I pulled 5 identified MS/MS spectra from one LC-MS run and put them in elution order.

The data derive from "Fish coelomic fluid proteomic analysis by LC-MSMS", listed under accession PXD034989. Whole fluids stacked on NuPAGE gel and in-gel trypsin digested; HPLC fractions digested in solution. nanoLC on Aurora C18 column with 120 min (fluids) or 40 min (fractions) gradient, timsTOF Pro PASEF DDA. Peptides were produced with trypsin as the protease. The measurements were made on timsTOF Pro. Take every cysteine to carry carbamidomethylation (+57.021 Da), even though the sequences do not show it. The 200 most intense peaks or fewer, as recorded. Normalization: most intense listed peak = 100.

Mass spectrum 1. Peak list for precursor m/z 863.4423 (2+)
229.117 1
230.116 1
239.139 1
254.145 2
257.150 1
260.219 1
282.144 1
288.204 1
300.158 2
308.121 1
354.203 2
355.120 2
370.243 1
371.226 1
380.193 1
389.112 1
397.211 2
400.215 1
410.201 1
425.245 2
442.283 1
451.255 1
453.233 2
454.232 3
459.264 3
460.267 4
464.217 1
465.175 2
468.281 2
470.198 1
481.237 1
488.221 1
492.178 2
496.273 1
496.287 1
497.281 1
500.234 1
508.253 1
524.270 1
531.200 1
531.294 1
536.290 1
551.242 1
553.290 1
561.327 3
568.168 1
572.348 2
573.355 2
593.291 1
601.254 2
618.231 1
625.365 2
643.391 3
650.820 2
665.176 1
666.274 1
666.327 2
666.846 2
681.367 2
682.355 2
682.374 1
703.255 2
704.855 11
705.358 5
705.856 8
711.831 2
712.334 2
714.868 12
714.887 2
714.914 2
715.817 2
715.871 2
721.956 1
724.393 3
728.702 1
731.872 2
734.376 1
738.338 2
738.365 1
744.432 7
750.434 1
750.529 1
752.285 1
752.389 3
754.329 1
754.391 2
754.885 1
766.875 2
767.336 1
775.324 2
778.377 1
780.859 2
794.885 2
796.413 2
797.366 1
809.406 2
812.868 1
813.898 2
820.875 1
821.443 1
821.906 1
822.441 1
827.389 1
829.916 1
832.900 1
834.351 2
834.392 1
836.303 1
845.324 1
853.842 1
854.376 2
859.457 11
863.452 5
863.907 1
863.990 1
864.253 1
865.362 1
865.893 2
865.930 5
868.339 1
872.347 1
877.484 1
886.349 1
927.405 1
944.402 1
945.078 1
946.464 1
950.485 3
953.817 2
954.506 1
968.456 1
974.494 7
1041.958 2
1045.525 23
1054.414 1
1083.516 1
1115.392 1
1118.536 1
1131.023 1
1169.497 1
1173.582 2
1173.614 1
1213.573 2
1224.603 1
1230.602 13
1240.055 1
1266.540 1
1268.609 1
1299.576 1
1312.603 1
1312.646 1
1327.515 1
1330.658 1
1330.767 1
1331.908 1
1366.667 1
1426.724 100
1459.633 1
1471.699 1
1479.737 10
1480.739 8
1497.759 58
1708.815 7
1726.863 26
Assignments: 288.204 y2 | 459.264 y4 | 572.348 y5 | 643.391 y6 | 744.432 y7 | 859.457 y8 | 974.494 y9 | 1045.525 y10 | 1173.582 y11 | 1230.602 y12 | 1426.724 y14 | 1497.759 y15 | 813.898 y16²⁺ | 229.117 b2 | 300.158 b3 | 397.211 b4 | 496.273 b5 | 553.290 b6 | 752.389 b8 | 1213.573 y12-NH3 | 1312.646 y13-NH3 | 704.855 y14-H2O²⁺ | 1479.737 y15-H2O | 282.144 b3-H2O | 734.376 b8-H2O | 468.281 a5 | 724.393 a8 | 400.215 int(TALN) | 573.355 y5+i | 705.358 y14-H2O²⁺+i | 705.856 y14-H2O²⁺+2i | 1480.739 y15-H2O+i
Candidate: VEAPVGQADDTALNGIR (confidence 0.99)
Chemical formula: C72H120N22O27 | Backbone bonds with an ion: 14 of 16 | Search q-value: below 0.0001

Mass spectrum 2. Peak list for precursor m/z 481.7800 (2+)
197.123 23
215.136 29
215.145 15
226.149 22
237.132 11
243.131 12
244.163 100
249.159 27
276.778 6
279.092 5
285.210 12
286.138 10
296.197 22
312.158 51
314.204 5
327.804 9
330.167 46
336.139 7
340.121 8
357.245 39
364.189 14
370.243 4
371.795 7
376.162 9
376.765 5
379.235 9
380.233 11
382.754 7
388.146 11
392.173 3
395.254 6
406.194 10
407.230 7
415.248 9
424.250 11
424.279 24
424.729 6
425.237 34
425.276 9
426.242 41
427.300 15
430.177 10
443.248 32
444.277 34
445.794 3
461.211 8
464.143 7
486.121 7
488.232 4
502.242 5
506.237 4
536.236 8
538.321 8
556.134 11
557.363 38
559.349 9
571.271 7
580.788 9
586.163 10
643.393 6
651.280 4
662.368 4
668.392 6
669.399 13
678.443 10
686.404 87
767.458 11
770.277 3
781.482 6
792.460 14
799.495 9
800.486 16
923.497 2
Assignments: 244.163 y2 | 357.245 y3 | 444.277 y4 | 557.363 y5 | 686.404 y6 | 799.495 y7 | 406.194 b3 | 668.392 y6-H2O | 781.482 y7-H2O | 249.159 a2 | 296.197 int(LSL-H2O) | 314.204 int(LSL) | 443.248 int(LELS)
Candidate: YLELSLPK (confidence 0.99)
Chemical formula: C46H75N9O13 | Backbone bonds with an ion: 6 of 7 | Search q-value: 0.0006

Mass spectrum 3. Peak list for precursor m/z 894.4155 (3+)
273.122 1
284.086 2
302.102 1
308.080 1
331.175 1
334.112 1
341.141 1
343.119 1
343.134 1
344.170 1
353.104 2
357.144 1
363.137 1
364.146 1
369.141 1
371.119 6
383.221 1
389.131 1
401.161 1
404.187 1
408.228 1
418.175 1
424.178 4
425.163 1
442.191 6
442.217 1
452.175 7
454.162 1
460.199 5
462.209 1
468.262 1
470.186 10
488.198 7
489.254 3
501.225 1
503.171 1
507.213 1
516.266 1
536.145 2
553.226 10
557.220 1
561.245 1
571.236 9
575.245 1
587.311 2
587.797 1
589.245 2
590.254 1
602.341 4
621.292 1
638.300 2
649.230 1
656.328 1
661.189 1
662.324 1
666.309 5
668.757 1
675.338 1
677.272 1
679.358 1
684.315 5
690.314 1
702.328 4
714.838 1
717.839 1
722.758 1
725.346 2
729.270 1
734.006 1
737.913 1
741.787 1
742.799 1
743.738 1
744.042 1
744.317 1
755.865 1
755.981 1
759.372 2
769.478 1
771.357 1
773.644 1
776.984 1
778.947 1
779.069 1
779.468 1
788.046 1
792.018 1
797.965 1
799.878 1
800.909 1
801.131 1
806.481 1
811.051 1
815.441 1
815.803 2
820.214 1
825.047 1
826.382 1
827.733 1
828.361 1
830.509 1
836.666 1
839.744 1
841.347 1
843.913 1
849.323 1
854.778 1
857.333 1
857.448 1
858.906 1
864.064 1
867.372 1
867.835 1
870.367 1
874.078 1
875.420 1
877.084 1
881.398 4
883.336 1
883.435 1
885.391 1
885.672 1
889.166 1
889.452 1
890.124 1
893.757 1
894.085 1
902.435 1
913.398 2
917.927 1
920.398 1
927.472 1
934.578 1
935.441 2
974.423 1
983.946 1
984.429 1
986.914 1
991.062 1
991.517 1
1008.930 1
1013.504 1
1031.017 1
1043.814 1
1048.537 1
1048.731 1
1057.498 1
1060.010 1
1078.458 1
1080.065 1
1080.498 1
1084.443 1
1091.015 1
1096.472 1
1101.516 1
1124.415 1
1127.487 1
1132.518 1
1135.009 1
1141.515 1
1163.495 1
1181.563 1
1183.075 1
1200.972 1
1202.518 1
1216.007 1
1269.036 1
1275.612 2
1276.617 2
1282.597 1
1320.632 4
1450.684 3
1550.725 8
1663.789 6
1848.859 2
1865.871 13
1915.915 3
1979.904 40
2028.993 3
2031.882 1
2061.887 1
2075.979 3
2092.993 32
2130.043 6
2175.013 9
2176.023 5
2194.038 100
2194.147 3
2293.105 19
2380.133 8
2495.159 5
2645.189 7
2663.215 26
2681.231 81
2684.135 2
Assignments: 489.254 y3 | 602.341 y4 | 815.441 y6 | 408.228 y6²⁺ | 587.311 y9²⁺ | 1320.632 y10 | 725.346 y11²⁺ | 1550.725 y12 | 1663.789 y13 | 1865.871 y15 | 1979.904 y16 | 2092.993 y17 | 2194.038 y18 | 2293.105 y19 | 2380.133 y20 | 2495.159 y21 | 302.102 b3 | 389.131 b4 | 488.198 b5 | 589.245 b6 | 702.328 b7 | 344.170 y2-NH3 | 881.398 y14-NH3²⁺ | 1848.859 y15-NH3 | 1915.915 y16-CH4SO | 2028.993 y17-CH4SO | 2075.979 y17-NH3 | 2130.043 y18-CH4SO | 1181.563 y20-H2O²⁺ | 284.086 b3-H2O | 371.119 b4-H2O | 470.186 b5-H2O | 571.236 b6-H2O | 684.315 b7-H2O | 885.391 b9-H2O | 867.372 b16-H2O²⁺ | 2061.887 b19-H2O | 460.199 a5 | 2681.231 precursor | 590.254 b6+i
Candidate: EGDSVTLNSDLTEM(ox)KDDNVIQWR (confidence 0.99)
Chemical formula: C111H177N31O44S | Backbone bonds with an ion: 15 of 22 | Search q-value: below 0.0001

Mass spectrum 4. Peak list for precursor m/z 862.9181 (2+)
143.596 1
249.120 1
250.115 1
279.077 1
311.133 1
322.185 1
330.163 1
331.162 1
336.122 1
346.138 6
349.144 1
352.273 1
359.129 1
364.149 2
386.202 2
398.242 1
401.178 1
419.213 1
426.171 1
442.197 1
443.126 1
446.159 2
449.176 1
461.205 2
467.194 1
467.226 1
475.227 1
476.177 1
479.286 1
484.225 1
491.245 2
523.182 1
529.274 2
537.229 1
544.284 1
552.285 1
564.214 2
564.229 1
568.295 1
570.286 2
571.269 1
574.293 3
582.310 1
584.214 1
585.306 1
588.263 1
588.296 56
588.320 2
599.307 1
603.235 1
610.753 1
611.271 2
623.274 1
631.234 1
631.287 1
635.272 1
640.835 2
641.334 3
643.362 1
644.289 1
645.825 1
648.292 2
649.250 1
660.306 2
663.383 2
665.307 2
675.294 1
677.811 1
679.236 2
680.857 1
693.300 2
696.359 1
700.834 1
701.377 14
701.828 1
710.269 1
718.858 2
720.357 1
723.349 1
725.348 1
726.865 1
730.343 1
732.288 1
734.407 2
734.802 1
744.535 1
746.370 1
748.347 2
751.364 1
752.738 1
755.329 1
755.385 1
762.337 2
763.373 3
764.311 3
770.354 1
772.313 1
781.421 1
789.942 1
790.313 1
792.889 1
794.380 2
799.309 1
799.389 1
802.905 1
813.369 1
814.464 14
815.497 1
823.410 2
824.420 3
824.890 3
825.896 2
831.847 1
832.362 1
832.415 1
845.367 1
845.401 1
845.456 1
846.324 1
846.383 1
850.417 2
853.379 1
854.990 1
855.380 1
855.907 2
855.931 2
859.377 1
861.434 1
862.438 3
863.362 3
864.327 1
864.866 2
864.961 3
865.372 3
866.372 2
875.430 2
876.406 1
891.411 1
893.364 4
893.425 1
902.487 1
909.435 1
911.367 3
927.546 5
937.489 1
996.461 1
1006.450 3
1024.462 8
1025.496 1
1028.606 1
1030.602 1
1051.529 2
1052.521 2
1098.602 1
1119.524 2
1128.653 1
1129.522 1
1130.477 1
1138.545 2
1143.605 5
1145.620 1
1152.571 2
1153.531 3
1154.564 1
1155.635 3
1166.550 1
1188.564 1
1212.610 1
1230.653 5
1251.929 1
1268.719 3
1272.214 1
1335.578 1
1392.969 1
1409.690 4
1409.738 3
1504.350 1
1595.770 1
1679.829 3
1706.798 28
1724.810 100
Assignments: 491.245 y4 | 588.296 y5 | 701.377 y6 | 814.464 y7 | 927.546 y8 | 1230.653 y11 | 364.149 b3 | 911.367 b8 | 1024.462 b9 | 386.202 y3-H2O | 570.286 y5-H2O | 571.269 y5-NH3 | 346.138 b3-H2O | 564.214 b5-H2O | 679.236 b6-H2O | 893.364 b8-H2O | 1006.450 b9-H2O | 1119.524 b10-H2O | 249.120 a2 | 996.461 a9 | 330.163 int(DTL)
Candidate: FESMSDTLLIPSEQK (confidence 0.99)
Chemical formula: C75H121N17O27S | Backbone bonds with an ion: 7 of 14 | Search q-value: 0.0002

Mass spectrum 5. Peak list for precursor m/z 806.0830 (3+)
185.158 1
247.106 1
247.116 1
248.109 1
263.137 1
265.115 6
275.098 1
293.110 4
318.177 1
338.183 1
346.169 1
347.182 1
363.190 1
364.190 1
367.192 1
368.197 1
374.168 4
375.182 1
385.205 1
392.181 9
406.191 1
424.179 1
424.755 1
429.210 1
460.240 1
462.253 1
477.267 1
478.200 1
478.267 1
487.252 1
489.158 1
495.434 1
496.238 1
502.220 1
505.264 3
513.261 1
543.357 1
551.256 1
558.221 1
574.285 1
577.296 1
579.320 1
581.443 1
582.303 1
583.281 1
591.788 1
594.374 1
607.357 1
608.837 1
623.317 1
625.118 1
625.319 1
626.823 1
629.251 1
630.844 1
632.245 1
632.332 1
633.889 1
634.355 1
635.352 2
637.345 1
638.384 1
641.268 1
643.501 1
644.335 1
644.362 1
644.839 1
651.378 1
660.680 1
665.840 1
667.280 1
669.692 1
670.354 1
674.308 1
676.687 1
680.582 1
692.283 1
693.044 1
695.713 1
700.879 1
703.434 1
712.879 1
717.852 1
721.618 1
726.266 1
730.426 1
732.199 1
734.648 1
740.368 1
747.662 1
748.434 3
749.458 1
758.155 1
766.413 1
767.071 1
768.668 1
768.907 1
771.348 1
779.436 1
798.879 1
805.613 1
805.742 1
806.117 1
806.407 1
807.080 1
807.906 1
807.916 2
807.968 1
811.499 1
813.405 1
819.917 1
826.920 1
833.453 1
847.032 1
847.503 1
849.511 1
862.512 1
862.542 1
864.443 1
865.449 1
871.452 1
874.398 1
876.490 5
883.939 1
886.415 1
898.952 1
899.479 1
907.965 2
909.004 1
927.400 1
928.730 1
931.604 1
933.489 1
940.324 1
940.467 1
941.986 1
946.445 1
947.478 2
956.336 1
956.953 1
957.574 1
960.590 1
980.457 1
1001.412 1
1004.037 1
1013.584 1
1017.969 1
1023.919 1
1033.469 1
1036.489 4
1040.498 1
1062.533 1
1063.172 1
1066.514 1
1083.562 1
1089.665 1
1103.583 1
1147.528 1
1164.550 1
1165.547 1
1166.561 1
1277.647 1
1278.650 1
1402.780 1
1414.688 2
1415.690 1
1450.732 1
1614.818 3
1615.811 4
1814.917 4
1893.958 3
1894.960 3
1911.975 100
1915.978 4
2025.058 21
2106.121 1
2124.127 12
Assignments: 363.190 y3 | 462.253 y4 | 625.319 y5 | 1036.489 y9 | 1164.550 y10 | 1414.688 y12 | 1614.818 y14 | 807.906 y14²⁺ | 864.443 y15²⁺ | 1814.917 y16 | 907.965 y16²⁺ | 1911.975 y17 | 2025.058 y18 | 2124.127 y19 | 293.110 b2 | 392.181 b3 | 505.264 b4 | 1147.528 y10-NH3 | 898.952 y16-H2O²⁺ | 1893.958 y17-H2O | 947.478 y17-H2O²⁺ | 1004.037 y18-H2O²⁺ | 2106.121 y19-H2O | 275.098 b2-H2O | 374.168 b3-H2O | 487.252 b4-H2O | 871.452 b8-H2O | 1062.533 b19-NH3²⁺ | 265.115 a2 | 364.190 a3 | 477.267 a4 | 263.137 int(YV) | 338.183 int(SLH) | 385.205 int(PSIS) | 635.352 int(PSISLH) | 674.308 int(PEANYV) | 478.267 a4+i | 1165.547 y10+i | 1415.690 y12+i | 1615.811 y14+i | 1894.960 y17-H2O+i
Candidate: EYVLPSISLHIQPEANYVSEK (confidence 0.90)
Chemical formula: C110H170N26O35 | Backbone bonds with an ion: 12 of 20 | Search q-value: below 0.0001